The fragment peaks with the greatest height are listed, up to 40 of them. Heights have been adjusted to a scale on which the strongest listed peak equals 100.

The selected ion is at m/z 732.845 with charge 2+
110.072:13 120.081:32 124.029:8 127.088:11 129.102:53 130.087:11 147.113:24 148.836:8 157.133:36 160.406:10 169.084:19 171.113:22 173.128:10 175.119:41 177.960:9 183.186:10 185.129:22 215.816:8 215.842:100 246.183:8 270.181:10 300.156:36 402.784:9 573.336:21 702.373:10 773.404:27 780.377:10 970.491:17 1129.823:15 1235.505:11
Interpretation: ALDMNM[+15.9949]AEDAIVR, fairly high, 85%; or ALDM[+15.9949]NMAEDAIVR, very low, 15%
Localization is not certain.
Modified residues: oxidation on M6
Formula: C59H101N17O22S2
From protein: Thiamine thiazole synthase, chloroplastic (LOC100841709, I1GTU4)
Location: 259-271
Organism: Brachypodium distachyon
Measured neutral mass: 1463.675 Da
Fragment ions (first sequence): a_2 at 157.133, y_1 at 175.119, b_2 at 185.129, b_3 at 300.156, y_5 at 573.336, y_6 at 702.373, y_9-CH4SO at 970.491

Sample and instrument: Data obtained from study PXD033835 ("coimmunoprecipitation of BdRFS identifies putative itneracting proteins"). Material from Brachypodium distachyon was analysed. Sample conditions: material: leaf; health: healthy; extract: co-immunoprecipitation eluate, in-gel trypsin digest. Proteolysis: trypsin. Analysis was carried out on Q Exactive HF. Multiply charged fragments may be listed at their singly charged m/z, since the data were charge-deconvoluted.